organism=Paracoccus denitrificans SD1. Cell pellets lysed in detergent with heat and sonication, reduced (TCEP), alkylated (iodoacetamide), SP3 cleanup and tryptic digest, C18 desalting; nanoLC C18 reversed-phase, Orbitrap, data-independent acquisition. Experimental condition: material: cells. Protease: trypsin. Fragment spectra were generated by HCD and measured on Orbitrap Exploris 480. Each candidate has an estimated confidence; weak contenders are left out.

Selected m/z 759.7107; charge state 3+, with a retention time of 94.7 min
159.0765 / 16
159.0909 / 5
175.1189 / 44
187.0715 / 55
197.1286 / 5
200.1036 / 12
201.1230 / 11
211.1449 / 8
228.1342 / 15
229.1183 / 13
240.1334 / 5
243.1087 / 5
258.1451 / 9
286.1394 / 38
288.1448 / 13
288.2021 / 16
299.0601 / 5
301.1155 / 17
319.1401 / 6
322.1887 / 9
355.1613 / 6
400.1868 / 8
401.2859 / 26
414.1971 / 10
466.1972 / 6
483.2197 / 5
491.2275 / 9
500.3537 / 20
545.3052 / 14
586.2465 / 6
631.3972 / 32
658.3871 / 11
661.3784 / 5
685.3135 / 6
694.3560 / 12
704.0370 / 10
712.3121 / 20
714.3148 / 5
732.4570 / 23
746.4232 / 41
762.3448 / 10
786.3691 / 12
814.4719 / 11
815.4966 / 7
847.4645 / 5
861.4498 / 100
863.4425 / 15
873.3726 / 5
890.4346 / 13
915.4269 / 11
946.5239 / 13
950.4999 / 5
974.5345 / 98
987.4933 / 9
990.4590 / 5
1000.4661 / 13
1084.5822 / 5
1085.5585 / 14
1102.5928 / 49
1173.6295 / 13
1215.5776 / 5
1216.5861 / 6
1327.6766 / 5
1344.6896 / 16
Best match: DAVQGDVTFGNAQLDDMVLLR
Chance of being right: 0.99
Other candidates: -
Calculated monoisotopic mass: 2276.1107 Da | Error: -0.2 ppm | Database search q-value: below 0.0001 | Protein: Glutamate--tRNA ligase 2 (gltX2, A1B8E0) | Location: 158-178 | Organism: Paracoccus denitrificans
Ions assigned: 159.0765 = a2 | 175.1189 = y1 | 187.0715 = b2 | 200.1036 = internal-AQ | 201.1230 = internal-VT | 228.1342 = internal-VQ | 229.1183 = internal-LD | 243.1087 = internal-GNA | 258.1451 = a3 | 286.1394 = b3 | 288.2021 = y2 | 301.1155 = internal-QGD | 319.1401 = internal-FGN | 401.2859 = y3 | 414.1971 = b4 | 500.3537 = y4 | 586.2465 = b6 | 631.3972 = y5 | 685.3135 = b7 | 746.4232 = y6 | 786.3691 = b8 | 861.4498 = y7 | 915.4269 = b9-18 | 974.5345 = y8 | 987.4933 = y18-18^2 | 990.4590 = b10 | 1084.5822 = y9-18 | 1085.5585 = y9-17 | 1102.5928 = y9 | 1173.6295 = y10 | 1327.6766 = y12-17 | 1344.6896 = y12